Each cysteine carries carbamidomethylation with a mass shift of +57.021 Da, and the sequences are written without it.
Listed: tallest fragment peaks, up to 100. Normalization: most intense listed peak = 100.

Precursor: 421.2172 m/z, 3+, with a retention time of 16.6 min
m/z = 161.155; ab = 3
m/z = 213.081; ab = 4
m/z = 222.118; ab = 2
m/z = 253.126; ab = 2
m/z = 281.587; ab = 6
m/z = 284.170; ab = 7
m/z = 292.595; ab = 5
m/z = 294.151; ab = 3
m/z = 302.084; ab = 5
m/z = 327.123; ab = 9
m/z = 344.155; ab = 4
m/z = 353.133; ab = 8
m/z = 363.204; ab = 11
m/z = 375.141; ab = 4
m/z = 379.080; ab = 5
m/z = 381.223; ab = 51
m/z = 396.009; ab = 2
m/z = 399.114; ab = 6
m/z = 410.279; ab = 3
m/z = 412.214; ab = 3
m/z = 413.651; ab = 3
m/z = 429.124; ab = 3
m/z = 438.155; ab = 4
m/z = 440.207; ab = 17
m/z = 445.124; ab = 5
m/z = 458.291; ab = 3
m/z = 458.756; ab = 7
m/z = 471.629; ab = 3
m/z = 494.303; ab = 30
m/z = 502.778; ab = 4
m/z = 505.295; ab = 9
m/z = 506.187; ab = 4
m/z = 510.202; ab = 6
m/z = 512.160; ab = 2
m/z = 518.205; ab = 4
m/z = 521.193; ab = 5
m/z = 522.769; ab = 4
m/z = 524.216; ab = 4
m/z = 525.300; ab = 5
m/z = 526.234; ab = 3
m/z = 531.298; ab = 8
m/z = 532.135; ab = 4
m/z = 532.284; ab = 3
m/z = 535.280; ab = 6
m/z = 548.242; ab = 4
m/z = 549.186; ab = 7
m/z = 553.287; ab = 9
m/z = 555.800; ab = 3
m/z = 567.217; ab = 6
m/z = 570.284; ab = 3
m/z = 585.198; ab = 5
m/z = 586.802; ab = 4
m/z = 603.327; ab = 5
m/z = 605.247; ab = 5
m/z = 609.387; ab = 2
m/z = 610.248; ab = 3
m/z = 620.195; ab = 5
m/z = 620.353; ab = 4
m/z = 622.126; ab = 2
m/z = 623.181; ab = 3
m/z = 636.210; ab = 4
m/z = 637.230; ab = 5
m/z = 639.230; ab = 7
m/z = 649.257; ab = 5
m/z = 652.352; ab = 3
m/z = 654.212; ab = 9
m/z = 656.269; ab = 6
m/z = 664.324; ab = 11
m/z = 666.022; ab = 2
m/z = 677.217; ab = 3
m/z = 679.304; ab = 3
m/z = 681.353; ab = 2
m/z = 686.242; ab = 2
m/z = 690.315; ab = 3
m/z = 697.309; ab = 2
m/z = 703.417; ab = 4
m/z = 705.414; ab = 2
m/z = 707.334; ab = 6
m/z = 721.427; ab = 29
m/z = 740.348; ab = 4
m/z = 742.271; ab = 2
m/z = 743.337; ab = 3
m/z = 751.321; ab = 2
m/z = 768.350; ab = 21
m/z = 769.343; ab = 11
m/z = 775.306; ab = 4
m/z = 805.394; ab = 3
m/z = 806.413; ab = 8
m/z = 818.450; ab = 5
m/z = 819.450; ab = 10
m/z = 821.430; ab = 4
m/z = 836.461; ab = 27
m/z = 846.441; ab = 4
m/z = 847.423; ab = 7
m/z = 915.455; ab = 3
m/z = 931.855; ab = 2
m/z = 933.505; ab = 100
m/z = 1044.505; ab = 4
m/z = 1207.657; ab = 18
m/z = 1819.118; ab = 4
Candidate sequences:
#1 AEGAPDNLIPHK (confidence 99%)
Modifications: none; Formula: C55H88N16O18; Calculated monoisotopic mass: 1260.6463 Da; Precursor mass error: -13.0 ppm; Bond coverage: 7 of 11; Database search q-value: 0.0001; Protein: Glucose-6-phosphate isomerase (PDIGIT_LOCUS10794, A0A9W4UKJ0); Taxon: Periconia digitata; Neutral mass: 1260.630 Da; Residues whose order the peaks leave open: A1-G3, N7-L8, H11-K12
Annotated peaks: y2 at 284.170; y3 at 381.223; y4 at 494.303; y9++ at 502.778; y10-NH3++ at 522.769; y11-H2O++ at 586.802; y6 at 721.427; b8-NH3 at 751.321; b8 at 768.350; y7-H2O at 818.450; y7 at 836.461; y8 at 933.505

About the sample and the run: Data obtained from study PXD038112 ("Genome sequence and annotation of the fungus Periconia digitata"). The sample was prepared from Periconia digitata. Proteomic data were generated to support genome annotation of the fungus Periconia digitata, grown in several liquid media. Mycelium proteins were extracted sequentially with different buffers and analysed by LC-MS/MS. Sample details: strain: Y3 (CNCM I-4278); material: mycelium. The digesting enzyme was trypsin. Instrument | timsTOF Pro.